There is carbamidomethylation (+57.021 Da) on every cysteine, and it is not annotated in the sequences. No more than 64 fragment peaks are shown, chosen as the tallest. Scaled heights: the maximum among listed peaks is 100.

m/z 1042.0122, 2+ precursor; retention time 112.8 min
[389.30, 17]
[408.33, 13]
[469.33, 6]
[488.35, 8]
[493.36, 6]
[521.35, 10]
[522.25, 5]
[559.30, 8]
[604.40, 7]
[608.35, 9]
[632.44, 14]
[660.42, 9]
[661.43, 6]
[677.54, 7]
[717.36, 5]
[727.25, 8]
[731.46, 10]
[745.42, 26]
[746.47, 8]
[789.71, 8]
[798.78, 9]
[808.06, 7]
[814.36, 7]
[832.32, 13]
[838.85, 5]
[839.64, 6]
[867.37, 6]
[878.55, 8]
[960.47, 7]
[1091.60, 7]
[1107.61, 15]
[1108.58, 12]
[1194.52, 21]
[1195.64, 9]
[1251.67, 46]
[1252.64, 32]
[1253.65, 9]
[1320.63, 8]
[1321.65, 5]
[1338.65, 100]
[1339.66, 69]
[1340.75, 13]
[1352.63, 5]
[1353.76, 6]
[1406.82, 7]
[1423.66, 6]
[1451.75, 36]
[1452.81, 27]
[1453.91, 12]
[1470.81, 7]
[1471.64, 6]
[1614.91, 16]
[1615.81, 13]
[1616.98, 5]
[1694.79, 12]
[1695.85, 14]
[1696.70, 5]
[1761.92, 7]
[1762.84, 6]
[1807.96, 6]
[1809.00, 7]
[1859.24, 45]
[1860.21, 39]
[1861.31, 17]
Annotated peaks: y13 1338.65, y13+i 1339.66, y12 1251.67, y14 1451.75, y12+i 1252.64, y14+i 1452.81, b6 745.42, y11 1194.52, y3 389.30, y15 1614.91, y10 1107.61, b5 632.44, b16+i 1695.85, y15+i 1615.81, b7 832.32, y10+i 1108.58, b16 1694.79, y7 731.46, y11+i 1195.64, y6 660.42, y13-H2O 1320.63, b6-H2O 727.25, y4 488.35, b6+i 746.47, y8 878.55, y5 559.30, b17+i 1809.00, y16 1761.92, b7-H2O 814.36, b10 1091.60, y15^2 808.06, a5 604.40, b17 1807.96, b4 469.33, b13 1423.66, y16+i 1762.84, b12 1352.63
Potential peptides:
1) SHPFYISGSDNFATAVIEK 99%
PTMs: none
Elemental formula: C95H139N23O30
Monoisotopic mass: 2082.0058 Da
Precursor error: +1.9 ppm
Explained intensity: 69%
Protein: Asparaginase (Bd2485, Q6MKB9)
Protein positions: 259-277
Species: Bdellovibrio bacteriovorus
Precursor neutral mass: 2082.010 Da

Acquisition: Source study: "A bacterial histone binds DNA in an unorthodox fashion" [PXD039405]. The proteins underwent trypsin digestion. Precursors were fragmented using CID. Low-resolution MS/MS; allow 0.5 m/z on fragment masses.